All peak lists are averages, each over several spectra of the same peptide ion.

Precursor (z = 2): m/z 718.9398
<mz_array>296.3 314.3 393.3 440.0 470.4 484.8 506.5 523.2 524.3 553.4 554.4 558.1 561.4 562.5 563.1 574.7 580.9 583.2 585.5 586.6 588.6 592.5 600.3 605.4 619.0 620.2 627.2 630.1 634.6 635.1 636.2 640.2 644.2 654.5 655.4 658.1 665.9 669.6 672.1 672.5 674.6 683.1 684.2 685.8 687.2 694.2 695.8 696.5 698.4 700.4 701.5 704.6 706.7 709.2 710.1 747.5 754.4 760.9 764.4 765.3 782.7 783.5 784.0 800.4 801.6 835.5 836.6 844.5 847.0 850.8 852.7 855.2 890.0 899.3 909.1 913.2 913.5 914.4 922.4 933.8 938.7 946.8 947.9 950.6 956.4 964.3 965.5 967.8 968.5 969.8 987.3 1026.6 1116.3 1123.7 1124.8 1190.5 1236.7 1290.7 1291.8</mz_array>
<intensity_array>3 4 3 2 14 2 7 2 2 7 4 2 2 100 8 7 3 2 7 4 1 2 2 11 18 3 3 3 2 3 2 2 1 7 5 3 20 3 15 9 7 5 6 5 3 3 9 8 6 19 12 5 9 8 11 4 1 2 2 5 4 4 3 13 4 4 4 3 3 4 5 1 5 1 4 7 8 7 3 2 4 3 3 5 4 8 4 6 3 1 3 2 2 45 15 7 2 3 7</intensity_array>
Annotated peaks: 296.3 b3-H2O | 314.3 b3 | 393.3 b4-H2O | 470.4 y4 | 562.5 y10^2+ | 585.5 y5 | 619.0 y11^2+ | 672.1 y6 | 710.1 parent-H2O^2+ | 747.5 b7-H2O | 800.4 y7 | 801.6 y7 isotope | 835.5 b8-NH3 | 913.5 y8 | 950.6 b9-NH3 | 1026.6 y9 | 1123.7 y10 | 1124.8 y10 isotope | 1236.7 y11 | 1290.7 b12
Best hit: ISIPLLQSDPLLK
Confidence: high
Also possible: nothing close
Molecular formula: C67H117N15O19 | Theoretical neutral mass: 1435.8650 Da | Share of listed intensity explained: 44%

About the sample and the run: The analysed material came from Schizosaccharomyces pombe. Which fragmentation method? CID. Fragment m/z values are accurate only to about 0.5.